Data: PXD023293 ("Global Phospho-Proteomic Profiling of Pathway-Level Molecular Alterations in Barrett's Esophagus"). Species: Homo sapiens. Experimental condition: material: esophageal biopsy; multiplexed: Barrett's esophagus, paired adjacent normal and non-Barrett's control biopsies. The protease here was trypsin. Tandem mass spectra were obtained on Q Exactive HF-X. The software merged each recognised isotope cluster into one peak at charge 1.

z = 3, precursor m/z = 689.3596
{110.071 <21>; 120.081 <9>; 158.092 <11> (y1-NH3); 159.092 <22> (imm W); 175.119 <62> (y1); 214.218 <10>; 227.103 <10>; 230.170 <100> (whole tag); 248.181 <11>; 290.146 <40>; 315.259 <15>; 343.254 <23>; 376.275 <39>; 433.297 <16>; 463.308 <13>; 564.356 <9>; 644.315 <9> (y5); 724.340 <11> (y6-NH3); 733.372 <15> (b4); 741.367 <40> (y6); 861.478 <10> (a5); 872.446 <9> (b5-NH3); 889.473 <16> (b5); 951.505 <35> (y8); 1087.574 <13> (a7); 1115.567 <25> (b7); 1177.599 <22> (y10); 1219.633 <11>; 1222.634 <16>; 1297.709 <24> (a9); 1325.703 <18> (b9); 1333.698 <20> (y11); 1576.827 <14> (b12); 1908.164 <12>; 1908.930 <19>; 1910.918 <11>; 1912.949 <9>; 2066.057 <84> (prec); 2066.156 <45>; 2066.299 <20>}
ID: [+229.1629]-TTWDRPEPLPPGWER (secure, 99%)
Chemical formula: C92[13C]4H141N24[15N]O26; Theoretical neutral mass: 2065.0584 Da; Mass error: -0.7 ppm; Backbone bonds with an ion: 7 of 14; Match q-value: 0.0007; Source protein: E3 ubiquitin-protein ligase Itchy homolog (ITCH, Q96J02); Taxon: Homo sapiens; Measured neutral mass: 2065.057 Da